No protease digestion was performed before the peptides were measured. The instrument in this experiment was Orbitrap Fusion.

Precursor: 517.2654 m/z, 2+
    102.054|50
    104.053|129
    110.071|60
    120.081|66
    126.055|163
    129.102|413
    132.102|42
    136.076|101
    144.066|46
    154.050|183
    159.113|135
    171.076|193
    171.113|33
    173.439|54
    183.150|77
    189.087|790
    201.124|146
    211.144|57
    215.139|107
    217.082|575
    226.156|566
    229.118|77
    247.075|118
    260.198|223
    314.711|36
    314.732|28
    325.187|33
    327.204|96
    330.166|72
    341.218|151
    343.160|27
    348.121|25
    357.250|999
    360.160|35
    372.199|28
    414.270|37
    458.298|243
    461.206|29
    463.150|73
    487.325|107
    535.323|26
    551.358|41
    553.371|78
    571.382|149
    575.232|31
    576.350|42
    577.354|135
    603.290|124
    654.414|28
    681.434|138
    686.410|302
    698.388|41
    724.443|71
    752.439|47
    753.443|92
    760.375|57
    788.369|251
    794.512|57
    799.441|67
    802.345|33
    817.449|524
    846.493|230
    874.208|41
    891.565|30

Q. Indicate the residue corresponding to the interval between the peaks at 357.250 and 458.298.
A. Taking the difference yields 101.048, in agreement with threonine (T), residue mass 101.048.

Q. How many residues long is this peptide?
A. The peptide is 9 residues long.

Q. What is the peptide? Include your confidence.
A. SEMDITPKL [confident, 99%]

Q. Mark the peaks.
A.
y1	132.102
y2	260.198
y3	357.250
y4	458.298
y5	571.382
y6	686.410
y7	817.449
b2	217.082
b3	348.121
b4	463.150
y5-H2O	553.371
y7-H2O	799.441
a2	189.087
DI-CO internal	201.124
IT internal	215.139
PK internal	226.156
DI internal	229.118
MD internal	247.075
TPK internal	327.204
DIT internal	330.166
MDI internal	360.160
MDIT internal	461.206
imm E	102.054
imm M	104.053